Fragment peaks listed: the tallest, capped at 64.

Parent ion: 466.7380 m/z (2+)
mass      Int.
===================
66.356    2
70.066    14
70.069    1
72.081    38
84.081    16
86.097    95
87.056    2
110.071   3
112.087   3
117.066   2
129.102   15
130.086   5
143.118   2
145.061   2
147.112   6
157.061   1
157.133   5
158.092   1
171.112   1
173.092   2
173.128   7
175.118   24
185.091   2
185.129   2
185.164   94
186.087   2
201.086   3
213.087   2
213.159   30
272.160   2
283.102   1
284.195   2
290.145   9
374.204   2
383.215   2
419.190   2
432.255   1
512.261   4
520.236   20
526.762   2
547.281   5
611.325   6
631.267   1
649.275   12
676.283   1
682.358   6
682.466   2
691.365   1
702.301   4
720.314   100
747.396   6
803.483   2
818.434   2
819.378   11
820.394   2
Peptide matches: {"LVAETEDR": "confident"}
Mods: none; Calculated monoisotopic mass: 931.4611 Da; Intensity explained: 77%; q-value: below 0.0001; Neutral mass: 931.461 Da; Order not shown by the fragments: none
Ion assignments:
imm(V): 72.081
imm(L/I): 86.097
imm(R-NH3): 112.087
int VA-CO: 143.118
y1-NH3: 158.092
int VA: 171.112
int AE-CO: 173.092
y1: 175.118
a2: 185.164
int AE: 201.086
b2: 213.159
b3: 284.195
y2: 290.145
y3: 419.190
y4: 520.236
y5-H2O: 631.267
y5: 649.275
y6-H2O: 702.301
y6: 720.314
y7: 819.378

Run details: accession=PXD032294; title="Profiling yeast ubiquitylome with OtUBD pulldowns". The sample was prepared from Saccharomyces cerevisiae. The proteins were cleaved with trypsin. The instrument used was Q Exactive.